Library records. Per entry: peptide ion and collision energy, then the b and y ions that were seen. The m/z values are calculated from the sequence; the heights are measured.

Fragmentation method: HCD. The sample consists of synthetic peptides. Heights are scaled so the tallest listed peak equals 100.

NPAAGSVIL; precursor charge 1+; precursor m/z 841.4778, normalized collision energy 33
212.1030=100 (b2)
245.1860=9 (y2)
283.1401=83 (b3)
354.1772=56 (b4)
411.1987=37 (b5)
498.2307=45 (b6)
597.2991=18 (b7)
710.3832=7 (b8)
727.4349=3 (y8)

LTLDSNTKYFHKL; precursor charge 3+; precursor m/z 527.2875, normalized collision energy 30
132.1019=27 (y1)
215.1390=40 (b2)
260.1969=33 (y2)
397.2558=11 (y3)
525.7902=4 (y8 2+)
544.3242=6 (y4)
569.3062=27 (y9 2+)
626.8196=53 (y10 2+)
683.3617=100 (y11 2+)
707.3875=12 (y5)
724.8802=15 (b12 2+)
733.8856=79 (y12 2+)
835.4825=5 (y6)
936.5302=5 (y7)
1050.5731=2 (y8)
1137.6051=3 (y9)
1252.6321=6 (y10)

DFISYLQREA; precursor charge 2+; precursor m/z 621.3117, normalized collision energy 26
263.1026=61 (b2)
375.1987=11 (y3)
376.1867=17 (b3)
390.2060=2 (y6 2+)
463.2187=8 (b4)
490.2640=8 (y8 2+)
503.2572=22 (y4)
512.2665=1 (b8 2+)
616.3413=30 (y5)
626.2820=2 (b5)
739.3661=2 (b6)
779.4046=30 (y6)
866.4366=100 (y7)
867.4247=27 (b7)
979.5208=21 (y8)
1023.5258=3 (b8)

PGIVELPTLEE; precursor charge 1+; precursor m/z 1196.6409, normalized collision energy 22
268.1656=3 (b3)
367.2340=5 (b4)
496.2766=13 (b5)
588.2875=43 (y5)
609.3607=100 (b6)
701.3716=18 (y6)
706.4134=5 (b7)
807.4611=11 (b8)
830.4142=7 (y7)
920.5452=45 (b9)
929.4826=3 (y8)
1049.5878=43 (b10)

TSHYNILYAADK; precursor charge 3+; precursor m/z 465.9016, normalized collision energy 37
147.1128=56 (y1)
189.0870=1 (b2)
245.1082=8 (b4 2+)
262.1397=94 (y2)
284.1423=2 (y5 2+)
302.1297=7 (b5 2+)
326.1459=58 (b3)
333.1768=86 (y3)
358.6718=2 (b6 2+)
404.2140=83 (y4)
489.2092=35 (b4)
567.2773=97 (y5)
603.2521=100 (b5)
680.3614=16 (y6)
716.3362=46 (b6)
829.4203=2 (b7)